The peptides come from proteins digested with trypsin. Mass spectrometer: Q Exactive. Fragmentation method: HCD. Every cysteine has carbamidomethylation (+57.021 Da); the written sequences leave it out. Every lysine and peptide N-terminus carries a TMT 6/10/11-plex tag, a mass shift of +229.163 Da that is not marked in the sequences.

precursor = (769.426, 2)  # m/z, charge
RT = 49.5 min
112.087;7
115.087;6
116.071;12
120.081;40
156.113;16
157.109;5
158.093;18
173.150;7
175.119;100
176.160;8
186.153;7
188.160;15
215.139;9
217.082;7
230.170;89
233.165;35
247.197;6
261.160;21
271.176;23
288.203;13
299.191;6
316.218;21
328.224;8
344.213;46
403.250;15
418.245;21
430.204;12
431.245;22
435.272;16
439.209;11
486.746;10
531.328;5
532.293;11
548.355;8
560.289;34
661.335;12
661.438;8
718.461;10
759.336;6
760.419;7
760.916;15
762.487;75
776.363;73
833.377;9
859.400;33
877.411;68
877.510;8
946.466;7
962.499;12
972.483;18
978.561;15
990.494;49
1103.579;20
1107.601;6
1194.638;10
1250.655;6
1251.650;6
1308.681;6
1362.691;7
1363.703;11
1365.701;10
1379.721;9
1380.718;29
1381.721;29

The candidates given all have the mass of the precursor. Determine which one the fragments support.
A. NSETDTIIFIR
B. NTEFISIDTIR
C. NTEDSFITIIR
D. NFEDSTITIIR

Option A: NSETDTIIFIR. Matches among the b and y ions: 19 for A, 5 for B, 7 for C and 5 for D.

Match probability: 99%
Assignments:
112.087 imm R-NH3
120.081 imm F
157.109 y1-H2O
158.093 y1-NH3
175.119 y1
215.139 internal TI
217.082 internal SE
230.170 whole tag
233.165 internal IF-CO
261.160 internal IF
271.176 y2-NH3
288.203 y2
316.218 a1
328.224 internal TII
344.213 b1
403.250 a2
418.245 y3-NH3
431.245 b2
435.272 y3
531.328 y4-NH3
532.293 a3
548.355 y4
560.289 b3
661.335 b4
661.438 y5
759.336 b5-NH3
760.419 precursor-H2O++
760.916 precursor-NH3++
762.487 y6
776.363 b5
859.400 b6-H2O
877.411 b6
877.510 y7
962.499 a7
972.483 b7-H2O
978.561 y8
990.494 b7
1103.579 b8
1107.601 y9
1194.638 y10
1250.655 b9
1251.650 b9 M+1